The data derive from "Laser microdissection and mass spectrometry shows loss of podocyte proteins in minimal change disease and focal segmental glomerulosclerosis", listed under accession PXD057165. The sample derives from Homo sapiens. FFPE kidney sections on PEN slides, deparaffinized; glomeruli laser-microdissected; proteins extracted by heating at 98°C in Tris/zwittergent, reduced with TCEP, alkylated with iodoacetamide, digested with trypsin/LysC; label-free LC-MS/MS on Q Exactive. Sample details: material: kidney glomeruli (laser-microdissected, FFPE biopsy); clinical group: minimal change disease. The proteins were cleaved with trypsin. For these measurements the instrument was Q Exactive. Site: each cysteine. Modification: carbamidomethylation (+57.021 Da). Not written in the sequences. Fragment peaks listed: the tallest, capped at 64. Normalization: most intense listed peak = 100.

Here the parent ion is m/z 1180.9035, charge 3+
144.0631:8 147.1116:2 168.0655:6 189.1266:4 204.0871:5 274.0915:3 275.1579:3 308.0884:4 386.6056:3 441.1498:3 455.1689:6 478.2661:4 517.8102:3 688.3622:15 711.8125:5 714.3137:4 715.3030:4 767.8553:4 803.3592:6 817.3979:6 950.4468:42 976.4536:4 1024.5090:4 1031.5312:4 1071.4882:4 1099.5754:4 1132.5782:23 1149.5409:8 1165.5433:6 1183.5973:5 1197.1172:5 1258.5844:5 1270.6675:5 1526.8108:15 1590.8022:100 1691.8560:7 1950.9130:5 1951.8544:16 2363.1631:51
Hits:
  AMTVDREFPEMNLESVTPM[Oxidation]TLTTLEGGNLEAK [good, 90%]
Chemical formula: C150H246N38O54S3
Calculated mass: 3539.6834 Da
Explained intensity: 57%
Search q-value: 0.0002
Source protein: Lipocalin-1 (LCN1, P31025)
Location: 39-70
Precursor neutral mass: 3539.689 Da
Residues the ladder does not order: A1-E7, P9-L13, E14-V16, P18-L21, T23-L24, G26-A31
Peaks accounted for:
mz,ion
147.11,y1
688.36,y7
817.40,y8
1031.53,y10
1132.58,y11
1590.80,y15
1691.86,y16
803.36,b7
950.45,b8
767.86,b13^2
1950.91,b17
1526.81,y15-64
714.31,int(PEMNLE)